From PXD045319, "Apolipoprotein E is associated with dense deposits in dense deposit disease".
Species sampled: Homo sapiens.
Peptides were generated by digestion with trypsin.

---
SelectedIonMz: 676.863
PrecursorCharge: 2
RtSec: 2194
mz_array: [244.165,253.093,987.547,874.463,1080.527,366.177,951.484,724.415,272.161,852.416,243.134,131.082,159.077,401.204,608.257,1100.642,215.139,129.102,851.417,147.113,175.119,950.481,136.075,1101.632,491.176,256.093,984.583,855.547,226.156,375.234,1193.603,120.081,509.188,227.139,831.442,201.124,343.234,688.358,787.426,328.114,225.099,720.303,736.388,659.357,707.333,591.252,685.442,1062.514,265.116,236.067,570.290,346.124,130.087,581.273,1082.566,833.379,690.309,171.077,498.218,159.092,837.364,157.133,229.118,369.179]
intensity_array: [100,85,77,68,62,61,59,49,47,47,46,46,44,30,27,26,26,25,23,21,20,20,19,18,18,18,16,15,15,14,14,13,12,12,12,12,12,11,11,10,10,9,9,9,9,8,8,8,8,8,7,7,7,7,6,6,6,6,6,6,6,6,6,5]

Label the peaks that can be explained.
y1 175.119
a2 225.099
b2 253.093
b3 366.177
y3 375.234
y5-NH3 570.290
y6 688.358
y7 787.426
y8 874.463
y9 987.547

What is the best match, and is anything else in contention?
DHLISVTPDSIR
Certainty: 0.99

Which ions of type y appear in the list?
y1, y3, y6, y7, y8 and y9.

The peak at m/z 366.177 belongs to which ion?
Assignment for m/z 366.177: b3, i.e. the first 3 residues (DHL), charge 1+.

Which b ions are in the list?
b2 and b3.

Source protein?
Inter-alpha-trypsin inhibitor heavy chain H5 (ITIH5, Q86UX2), residues 345 to 356.